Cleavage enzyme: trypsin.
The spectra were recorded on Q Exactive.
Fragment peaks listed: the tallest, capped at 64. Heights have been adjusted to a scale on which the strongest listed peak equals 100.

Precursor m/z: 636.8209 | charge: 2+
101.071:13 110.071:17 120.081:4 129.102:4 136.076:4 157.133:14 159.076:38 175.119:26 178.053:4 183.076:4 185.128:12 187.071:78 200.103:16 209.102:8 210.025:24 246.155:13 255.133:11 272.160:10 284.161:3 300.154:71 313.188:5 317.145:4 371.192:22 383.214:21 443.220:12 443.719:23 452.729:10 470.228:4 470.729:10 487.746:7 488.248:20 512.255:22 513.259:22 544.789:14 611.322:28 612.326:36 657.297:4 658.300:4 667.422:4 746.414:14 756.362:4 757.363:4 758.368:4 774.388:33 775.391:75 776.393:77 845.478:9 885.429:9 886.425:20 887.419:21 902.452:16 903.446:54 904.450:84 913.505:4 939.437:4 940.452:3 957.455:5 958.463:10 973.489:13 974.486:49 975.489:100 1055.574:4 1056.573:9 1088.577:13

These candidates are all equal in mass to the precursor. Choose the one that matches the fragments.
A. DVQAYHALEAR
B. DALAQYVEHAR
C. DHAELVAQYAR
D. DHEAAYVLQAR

B = DALAQYVEHAR.

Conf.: secure
Annotated peaks: 175.119 y1; 246.155 y2; 383.214 y3; 512.255 y4; 611.322 y5; 774.388 y6; 902.452 y7; 973.489 y8; 187.071 b2; 300.154 b3; 371.192 b4; 757.363 y6-NH3; 885.429 y7-NH3; 159.076 a2; 272.160 a3; 313.188 internal LAQ; 101.071 Q immonium; 110.071 H immonium; 136.076 Y immonium